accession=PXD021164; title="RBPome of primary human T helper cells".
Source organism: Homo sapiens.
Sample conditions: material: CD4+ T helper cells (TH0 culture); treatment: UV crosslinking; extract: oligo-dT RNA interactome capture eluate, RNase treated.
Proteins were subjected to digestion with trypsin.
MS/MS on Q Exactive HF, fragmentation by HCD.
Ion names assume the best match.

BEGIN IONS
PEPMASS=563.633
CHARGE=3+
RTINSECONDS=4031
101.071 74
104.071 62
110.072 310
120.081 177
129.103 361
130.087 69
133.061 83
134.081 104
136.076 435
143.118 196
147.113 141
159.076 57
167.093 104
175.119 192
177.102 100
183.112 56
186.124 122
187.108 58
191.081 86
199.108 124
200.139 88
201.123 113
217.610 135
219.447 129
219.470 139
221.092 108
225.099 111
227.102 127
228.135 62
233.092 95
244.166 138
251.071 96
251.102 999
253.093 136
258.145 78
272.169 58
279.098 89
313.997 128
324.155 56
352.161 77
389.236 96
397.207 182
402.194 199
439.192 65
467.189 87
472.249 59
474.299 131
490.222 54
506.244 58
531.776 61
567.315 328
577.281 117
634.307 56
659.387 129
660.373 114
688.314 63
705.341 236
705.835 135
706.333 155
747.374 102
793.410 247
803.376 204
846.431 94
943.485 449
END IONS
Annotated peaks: y1 +K (147.11); y4 +TEE (506.24); y5 +A (577.28); y6 +E (706.33); y7 +P (803.38); y7++ (402.19); b1 +[+57.0215]-K (186.12); b6 (659.39); y1-H2O (129.10); y1-NH3 (130.09); y2-H2O (258.15); y6-H2O (688.31); Imm-F (120.08)
Sequences that fit: {"[+57.0215]-KIFVGGLNPEATEEK": "60%", "K[+57.0215]IFVGGLNPEATEEK": "10%", "something else": "30%"}
These differ only in where the modification sits.
Neutral mass: 1687.877 Da